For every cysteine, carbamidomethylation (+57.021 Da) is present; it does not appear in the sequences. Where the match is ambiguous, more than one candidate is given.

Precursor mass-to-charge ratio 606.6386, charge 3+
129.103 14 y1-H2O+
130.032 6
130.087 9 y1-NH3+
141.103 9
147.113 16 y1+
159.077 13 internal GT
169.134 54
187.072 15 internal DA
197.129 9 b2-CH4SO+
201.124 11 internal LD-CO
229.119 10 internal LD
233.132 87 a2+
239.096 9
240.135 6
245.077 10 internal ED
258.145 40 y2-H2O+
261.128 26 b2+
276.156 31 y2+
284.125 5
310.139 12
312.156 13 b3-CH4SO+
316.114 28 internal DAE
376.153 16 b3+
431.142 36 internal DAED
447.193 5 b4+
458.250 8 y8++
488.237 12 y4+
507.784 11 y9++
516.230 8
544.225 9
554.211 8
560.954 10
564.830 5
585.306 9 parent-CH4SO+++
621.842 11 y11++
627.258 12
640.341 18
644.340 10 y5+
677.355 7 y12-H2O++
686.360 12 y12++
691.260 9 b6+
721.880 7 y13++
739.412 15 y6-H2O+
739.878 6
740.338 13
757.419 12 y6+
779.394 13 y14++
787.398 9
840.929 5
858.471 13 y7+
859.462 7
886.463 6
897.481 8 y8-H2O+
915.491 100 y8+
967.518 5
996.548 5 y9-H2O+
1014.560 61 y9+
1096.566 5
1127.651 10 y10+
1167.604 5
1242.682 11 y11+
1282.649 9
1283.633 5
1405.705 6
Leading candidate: M(ox)LDAEDIVGTLRPDEK
Chance of being right: 0.99
Other possibilities: n/a
PTMs: oxidation on M1 | Calculated monoisotopic mass: 1816.8877 Da | Explained intensity: 75% | Bond coverage: 13 of 15 | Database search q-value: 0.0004 | Source protein: Actinin alpha 4 (Actn4, E9Q2W9) | Position in protein: 241-256 | Protein's organism: Mus musculus

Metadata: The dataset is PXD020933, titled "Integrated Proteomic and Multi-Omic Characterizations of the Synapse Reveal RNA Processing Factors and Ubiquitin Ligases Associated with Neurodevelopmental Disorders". Species listed for the study: Homo sapiens and Mus musculus. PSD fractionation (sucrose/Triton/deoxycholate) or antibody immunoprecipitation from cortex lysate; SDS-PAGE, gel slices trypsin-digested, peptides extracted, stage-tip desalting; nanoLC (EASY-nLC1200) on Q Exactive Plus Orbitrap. The sample: material: cortex; genotype: wild type; treatment: immunoprecipitation with anti-CUL3; time: adult; extract: immunoprecipitate. Proteins were proteolysed with trypsin. Precursors were fragmented using HCD.